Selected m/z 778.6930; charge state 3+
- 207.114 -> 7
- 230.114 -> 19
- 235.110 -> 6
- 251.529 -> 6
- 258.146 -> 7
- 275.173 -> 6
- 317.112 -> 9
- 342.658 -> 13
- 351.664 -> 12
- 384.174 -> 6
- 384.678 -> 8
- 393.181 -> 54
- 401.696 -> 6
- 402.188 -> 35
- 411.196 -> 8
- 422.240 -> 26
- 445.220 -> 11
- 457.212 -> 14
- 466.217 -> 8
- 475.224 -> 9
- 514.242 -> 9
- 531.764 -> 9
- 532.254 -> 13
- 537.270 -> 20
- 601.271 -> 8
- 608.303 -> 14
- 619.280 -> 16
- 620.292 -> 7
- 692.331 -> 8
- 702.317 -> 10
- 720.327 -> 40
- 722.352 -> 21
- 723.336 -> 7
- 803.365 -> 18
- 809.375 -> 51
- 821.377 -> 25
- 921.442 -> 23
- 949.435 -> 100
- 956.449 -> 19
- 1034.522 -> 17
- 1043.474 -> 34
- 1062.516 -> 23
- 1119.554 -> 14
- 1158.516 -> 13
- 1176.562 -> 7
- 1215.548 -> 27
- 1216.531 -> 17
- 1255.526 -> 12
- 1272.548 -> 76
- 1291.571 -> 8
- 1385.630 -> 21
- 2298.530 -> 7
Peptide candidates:
#1 RGSGSSSTTQLGGDSFSNADFQK - 0.99
Mass error: +2.2 ppm
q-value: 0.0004
Source protein: Metalloendopeptidase (BV898_00195, A0A1W0XF26)
Species: Hypsibius exemplaris
Stretches of unproven order: R1-S5, Q22-K23
Annotation:
- 207.114 -> 7 <internal SF-CO>
- 230.114 -> 19 <internal TQ>
- 235.110 -> 6 <internal SF>
- 251.529 -> 6 <?>
- 258.146 -> 7 <y2-NH3>
- 275.173 -> 6 <y2>
- 317.112 -> 9 <internal GGDS>
- 342.658 -> 13 <?>
- 351.664 -> 12 <b8-H2O²⁺>
- 384.174 -> 6 <?>
- 384.678 -> 8 <?>
- 393.181 -> 54 <?>
- 401.696 -> 6 <?>
- 402.188 -> 35 <b9-H2O²⁺>
- 411.196 -> 8 <b9²⁺>
- 422.240 -> 26 <y3>
- 445.220 -> 11 <b5>
- 457.212 -> 14 <?>
- 466.217 -> 8 <b10-H2O²⁺>
- 475.224 -> 9 <b10²⁺>
- 514.242 -> 9 <b6-H2O>
- 531.764 -> 9 <b11²⁺>
- 532.254 -> 13 <b6>
- 537.270 -> 20 <y4>
- 601.271 -> 8 <b7-H2O>
- 608.303 -> 14 <y5>
- 619.280 -> 16 <b7>
- 620.292 -> 7 <?>
- 692.331 -> 8 <a8>
- 702.317 -> 10 <b8-H2O>
- 720.327 -> 40 <b8>
- 722.352 -> 21 <y6>
- 723.336 -> 7 <?>
- 803.365 -> 18 <b9-H2O>
- 809.375 -> 51 <y7>
- 821.377 -> 25 <b9>
- 921.442 -> 23 <a10>
- 949.435 -> 100 <b10>
- 956.449 -> 19 <y8>
- 1034.522 -> 17 <a11>
- 1043.474 -> 34 <y9>
- 1062.516 -> 23 <b11>
- 1119.554 -> 14 <b12>
- 1158.516 -> 13 <y10>
- 1176.562 -> 7 <b13>
- 1215.548 -> 27 <y11>
- 1216.531 -> 17 <?>
- 1255.526 -> 12 <y12-NH3>
- 1272.548 -> 76 <y12>
- 1291.571 -> 8 <b14>
- 1385.630 -> 21 <y13>
- 2298.530 -> 7 <?>

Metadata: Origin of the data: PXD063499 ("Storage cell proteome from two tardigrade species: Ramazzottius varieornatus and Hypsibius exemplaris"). Species listed for the study: Ramazzottius varieornatus and Hypsibius exemplaris. Enzyme: trypsin. Run on Orbitrap Exploris 480, fragmented with HCD.